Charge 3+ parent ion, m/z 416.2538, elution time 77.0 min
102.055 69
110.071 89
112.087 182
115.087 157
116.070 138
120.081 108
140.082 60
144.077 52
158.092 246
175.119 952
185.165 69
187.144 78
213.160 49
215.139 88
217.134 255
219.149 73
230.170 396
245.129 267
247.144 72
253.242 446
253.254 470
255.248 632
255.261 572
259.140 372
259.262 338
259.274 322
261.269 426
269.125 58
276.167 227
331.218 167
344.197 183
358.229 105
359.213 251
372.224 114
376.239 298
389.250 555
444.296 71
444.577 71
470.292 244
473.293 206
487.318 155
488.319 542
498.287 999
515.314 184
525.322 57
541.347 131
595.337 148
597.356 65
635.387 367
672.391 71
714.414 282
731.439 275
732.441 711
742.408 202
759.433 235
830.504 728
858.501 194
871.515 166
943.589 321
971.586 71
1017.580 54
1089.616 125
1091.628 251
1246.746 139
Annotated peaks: y1 +R (175.12), y2 +T (276.17), y3 +L (389.25), y4 +V (488.32), y5 +F (635.39), y6 +P (732.44), b1 +[TMT6plex]-E (359.21), b2 +R (515.31), b4 +PF (759.43), b5 +V (858.50), b6 +L (971.59), y1-NH3 (158.09), y2-NH3 (259.14), y3-NH3 (372.22), y7-NH3 (871.52), b2-NH3 (498.29), b3-NH3 (595.34), b4-NH3 (742.41), a1 (331.22), a2 (487.32), a4 (731.44), a5 (830.50), a6 (943.59), prec (1246.75), int(VL-CO) (185.17), int(LT-CO) (187.14), int(VL) (213.16), int(LT) (215.14), int(PF-CO) (217.13), int(FV-CO) (219.15), int(PF) (245.13), int(FV) (247.14), int(PFV) (344.20), immonium E (102.06), immonium R-NH3 (112.09), immonium F (120.08), cleaved tag (230.17)
Candidate peptides:
  [TMT6plex]-ERPFVLTR (almost certain)
Mods: a TMT 6/10/11-plex tag on the N-terminus
Share of listed intensity explained: 64%
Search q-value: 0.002
Source protein: Neutral alpha-glucosidase AB (MGAL_10B088361, A0A8B6E2Z9)
Position in protein: 590-597
Protein's organism: Mytilus galloprovincialis
Observed mass: 1245.740 Da
Stretches of unproven order: none

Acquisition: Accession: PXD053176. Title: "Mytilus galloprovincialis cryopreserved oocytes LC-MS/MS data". Organism(s): Mytilus galloprovincialis. Recorded for this sample: material: oocytes; multiplexed conditions: seawater control, DMSO 1.5 M, ethylene glycol 1.5 M, each cryoprotectant with flash freezing or monitored slow freezing; fraction: 5. Proteolysis: trypsin. Instrument used: LTQ Orbitrap Elite.